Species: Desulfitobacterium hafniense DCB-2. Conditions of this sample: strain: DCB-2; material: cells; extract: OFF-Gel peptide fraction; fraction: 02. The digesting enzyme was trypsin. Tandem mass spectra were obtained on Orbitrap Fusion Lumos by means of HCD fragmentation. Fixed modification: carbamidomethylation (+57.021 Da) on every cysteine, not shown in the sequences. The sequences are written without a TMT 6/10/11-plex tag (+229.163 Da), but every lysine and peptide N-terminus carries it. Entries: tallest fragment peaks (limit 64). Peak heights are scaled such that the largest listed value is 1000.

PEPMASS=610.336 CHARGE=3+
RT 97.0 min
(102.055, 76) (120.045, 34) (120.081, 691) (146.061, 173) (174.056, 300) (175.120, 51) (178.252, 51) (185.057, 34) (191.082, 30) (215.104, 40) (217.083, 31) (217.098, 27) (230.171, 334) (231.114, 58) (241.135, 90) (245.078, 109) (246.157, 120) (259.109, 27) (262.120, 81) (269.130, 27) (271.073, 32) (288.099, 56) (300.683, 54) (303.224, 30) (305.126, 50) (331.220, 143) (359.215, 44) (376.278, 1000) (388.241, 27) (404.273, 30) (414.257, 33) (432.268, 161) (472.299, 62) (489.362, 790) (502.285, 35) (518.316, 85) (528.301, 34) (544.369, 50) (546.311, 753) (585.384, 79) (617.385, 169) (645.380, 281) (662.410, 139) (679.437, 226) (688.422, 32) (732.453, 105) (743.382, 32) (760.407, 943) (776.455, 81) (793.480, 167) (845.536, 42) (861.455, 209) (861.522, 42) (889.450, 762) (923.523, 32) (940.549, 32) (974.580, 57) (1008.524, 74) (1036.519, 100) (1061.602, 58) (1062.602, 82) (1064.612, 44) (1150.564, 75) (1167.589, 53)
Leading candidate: TTNVDEFNW(kyn)LK [90%]
Elemental formula: C77[13C]8H131N17[15N]2O25
Share of listed intensity explained: 80%
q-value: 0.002
Species: Desulfitobacterium hafniense
Neutral mass: 1827.986 Da
Residues whose order the peaks leave open: none
Interpreted peaks:
  102.055 immonium E
  120.081 immonium F
  215.104 int. VD
  217.083 int. DE-CO
  230.171 whole tag
  245.078 int. DE
  262.120 int. FN
  303.224 a1
  305.126 int. NW(kyn)
  331.220 b1
  376.278 y1
  404.273 a2
  414.257 b2-H2O
  432.268 b2
  489.362 y2
  518.316 a3
  528.301 b3-H2O
  546.311 b3
  617.385 a4
  645.380 b4
  662.410 y3-NH3
  679.437 y3
  743.382 b5-NH3
  760.407 b5
  776.455 y4-NH3
  793.480 y4
  861.455 a6
  889.450 b6
  923.523 y5-NH3
  940.549 y5
  1008.524 a7
  1036.519 b7
  1150.564 b8
  1167.589 y7-NH3